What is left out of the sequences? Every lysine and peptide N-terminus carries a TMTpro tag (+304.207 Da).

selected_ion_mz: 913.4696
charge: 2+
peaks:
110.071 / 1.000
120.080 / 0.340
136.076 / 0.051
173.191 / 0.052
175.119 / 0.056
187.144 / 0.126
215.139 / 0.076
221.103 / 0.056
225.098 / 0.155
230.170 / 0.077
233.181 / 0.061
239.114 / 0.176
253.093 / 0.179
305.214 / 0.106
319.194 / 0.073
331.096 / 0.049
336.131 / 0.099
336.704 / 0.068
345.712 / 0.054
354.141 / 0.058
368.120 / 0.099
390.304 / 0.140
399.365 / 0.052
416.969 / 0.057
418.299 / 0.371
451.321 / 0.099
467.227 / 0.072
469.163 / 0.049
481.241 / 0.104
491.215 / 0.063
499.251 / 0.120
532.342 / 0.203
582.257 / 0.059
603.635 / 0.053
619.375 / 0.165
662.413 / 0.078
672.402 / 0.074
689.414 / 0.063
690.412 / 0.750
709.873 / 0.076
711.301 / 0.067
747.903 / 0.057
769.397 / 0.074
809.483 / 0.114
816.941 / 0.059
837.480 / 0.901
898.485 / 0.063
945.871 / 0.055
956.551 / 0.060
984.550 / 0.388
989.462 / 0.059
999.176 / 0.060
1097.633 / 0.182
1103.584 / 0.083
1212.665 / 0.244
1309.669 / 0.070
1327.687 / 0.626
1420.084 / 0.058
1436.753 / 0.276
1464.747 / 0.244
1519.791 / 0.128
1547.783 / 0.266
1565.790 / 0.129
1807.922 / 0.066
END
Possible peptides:
1. INSAFFLDDHTLE - 99%
Modifications: only the fixed ones
Elemental formula: C77[13C]7H125N17[15N]2O26
Source protein: Collectrin (Cltrn, Q9ESG4)
Position in protein: 112-124
Species: Mus musculus
Neutral mass: 1824.925 Da
Peptide ends: one end was not made by the enzyme
Order not fixed by the main ion series: L12-E13
Peak identities: 110.071 -> imm(H), 120.080 -> imm(F), 187.144 -> int. TL-CO, 215.139 -> int. TL, 221.103 -> int. HT-H2O, 225.098 -> int. DH-CO, 239.114 -> int. HT, 253.093 -> int. DH, 305.214 -> intact tag, 336.131 -> int. DHT-H2O, 354.141 -> int. DHT, 368.120 -> int. DDH, 390.304 -> a1, 418.299 -> b1, 467.227 -> int. DHTL, 481.241 -> y4-H2O, 491.215 -> int. FLDD, 499.251 -> y4, 532.342 -> b2, 619.375 -> b3, 662.413 -> a4, 672.402 -> b4-H2O, 690.412 -> b4, 711.301 -> y6-H2O, 809.483 -> a5, 837.480 -> b5, 956.551 -> a6, 984.550 -> b6, 989.462 -> y8, 1097.633 -> b7, 1212.665 -> b8, 1309.669 -> b9-H2O, 1327.687 -> b9, 1436.753 -> a10, 1464.747 -> b10, 1547.783 -> b11-H2O, 1565.790 -> b11

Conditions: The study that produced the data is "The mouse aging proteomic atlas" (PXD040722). Sample origin: Mus musculus. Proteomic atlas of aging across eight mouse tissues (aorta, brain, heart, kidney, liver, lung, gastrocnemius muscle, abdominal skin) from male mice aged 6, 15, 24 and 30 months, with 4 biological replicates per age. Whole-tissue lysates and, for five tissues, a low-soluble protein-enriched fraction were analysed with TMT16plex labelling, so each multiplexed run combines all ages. Conditions of this sample: strain: C57BL/6J; genotype: wild type; mixed in run: ages 6, 15, 24 and 30 months. Digestion enzyme: trypsin. MS/MS acquired on Orbitrap Fusion Lumos.